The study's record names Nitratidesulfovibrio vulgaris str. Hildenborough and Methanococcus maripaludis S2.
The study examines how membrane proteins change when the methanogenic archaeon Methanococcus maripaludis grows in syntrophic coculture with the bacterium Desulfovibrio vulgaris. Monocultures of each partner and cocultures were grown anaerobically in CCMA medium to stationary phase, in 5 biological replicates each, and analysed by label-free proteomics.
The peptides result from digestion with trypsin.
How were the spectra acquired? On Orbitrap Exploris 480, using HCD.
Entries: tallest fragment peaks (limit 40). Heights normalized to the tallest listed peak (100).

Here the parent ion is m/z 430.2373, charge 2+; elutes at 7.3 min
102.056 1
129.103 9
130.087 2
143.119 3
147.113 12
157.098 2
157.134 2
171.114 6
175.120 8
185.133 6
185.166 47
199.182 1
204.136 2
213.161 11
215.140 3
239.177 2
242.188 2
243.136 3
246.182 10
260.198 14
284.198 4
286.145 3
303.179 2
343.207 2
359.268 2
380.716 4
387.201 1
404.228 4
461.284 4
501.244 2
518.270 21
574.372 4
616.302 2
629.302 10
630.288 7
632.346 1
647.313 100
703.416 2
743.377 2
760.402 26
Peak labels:
y(1) +R	175.120
y(2) +Q	303.179
y(3) +T	404.228
y(4) +N	518.270
y(5) +E	647.313
y(6) +I	760.402
b(2) +VI	213.161
y(3)-NH3	387.201
y(4)-NH3	501.244
y(5)-H2O	629.302
y(5)-NH3	630.288
y(6)-NH3	743.377
a(2)	185.166
internal IE-CO	215.140
internal IE	243.136
imm(E)	102.056
Best hit: VIENTQR [99%]
Modifications: none; Molecular formula: C35H62N12O13; Precursor error: +4.8 ppm; Bond coverage: 6 of 6; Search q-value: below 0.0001; Species: Nitratidesulfovibrio vulgaris; Measured neutral mass: 858.460 Da; Residues whose order the peaks leave open: none